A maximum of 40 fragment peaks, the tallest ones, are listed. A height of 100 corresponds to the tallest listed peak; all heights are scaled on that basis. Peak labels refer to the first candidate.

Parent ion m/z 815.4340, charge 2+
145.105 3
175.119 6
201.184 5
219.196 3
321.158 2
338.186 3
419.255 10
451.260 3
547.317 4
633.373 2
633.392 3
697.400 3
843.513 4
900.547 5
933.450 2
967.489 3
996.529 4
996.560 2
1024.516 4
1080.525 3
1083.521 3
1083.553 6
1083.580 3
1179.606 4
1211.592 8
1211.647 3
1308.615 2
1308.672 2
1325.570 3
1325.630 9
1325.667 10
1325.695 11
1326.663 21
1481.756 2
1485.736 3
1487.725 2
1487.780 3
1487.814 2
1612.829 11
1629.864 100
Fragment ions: 175.12 = y1 +R; 338.19 = y2 +Y; 451.26 = y3 +L; 697.40 = y5 +FV; 996.53 = y8 +GNQ; 1083.55 = y9 +S; 419.26 = b1 +[iTRAQ8plex]-N; 547.32 = b2 +Q; 1080.53 = b7; 1179.61 = b8 +V; 321.16 = y2-NH3; 1629.86 = precursor
Sequences that fit:
#1 [iTRAQ8plex]-NQSGNQFVLYR | 99%
Modifications: an iTRAQ 8-plex tag on the N-terminus | Molecular formula: C65[13C]7H112N21[15N]O21 | Precursor error: -2.6 ppm | Explained intensity: 53% | Source protein: Cystatin kininogen-type domain-containing protein (KNG1, A0ABI7ZEX4) | Residues: 48-58 | Stretches of unproven order: G4-Q6

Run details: The sample was prepared from Felis catus. Enzyme used for proteolysis: trypsin. Spectrometer: TripleTOF 5600.